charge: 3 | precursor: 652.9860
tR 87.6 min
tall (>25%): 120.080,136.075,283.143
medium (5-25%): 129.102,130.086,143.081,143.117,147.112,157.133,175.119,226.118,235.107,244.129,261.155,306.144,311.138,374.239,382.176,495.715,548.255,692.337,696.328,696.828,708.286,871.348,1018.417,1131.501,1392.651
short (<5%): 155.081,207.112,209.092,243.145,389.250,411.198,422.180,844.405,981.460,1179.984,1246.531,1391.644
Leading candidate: FYAALPGQQHC[+57.0215]YFLNK (very high, 99%)
Theoretical neutral mass: 1955.9352 Da; Mass error: +0.5 ppm; Intensity explained: 83%; Backbone bonds with an ion: 8 of 15; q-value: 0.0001; Source protein: Mediator of RNA polymerase II transcription subunit 1 (MED1, Q15648); Residues: 363-378; Protein's organism: Homo sapiens
What each peak is: immonium F (120.080), y1-H2O (129.102), y1-NH3 (130.086), immonium Y (136.075), internal AA (143.081), y1 (147.112), internal PG (155.081), internal YA-CO (207.112), internal YA (235.107), y2-H2O (243.145), y2-NH3 (244.129), y2 (261.155), a2 (283.143), internal YAA (306.144), b2 (311.138), y3 (374.239), b3 (382.176), internal PGQQ (411.198), internal PGQQH (548.255), y11^2 (696.328), y11^2 isotope (696.828), internal PGQQHC[+57.0215] (708.286), y6 (844.405), y7 (981.460), y11 (1391.644), y11 isotope (1392.651)

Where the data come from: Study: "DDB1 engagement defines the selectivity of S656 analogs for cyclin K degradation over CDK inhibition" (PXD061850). Organism of origin: Homo sapiens. Sample details: strain: OCI-AML5; material: cells. Proteins were subjected to digestion with trypsin. Instrument: Q Exactive HF (fragmentation by HCD).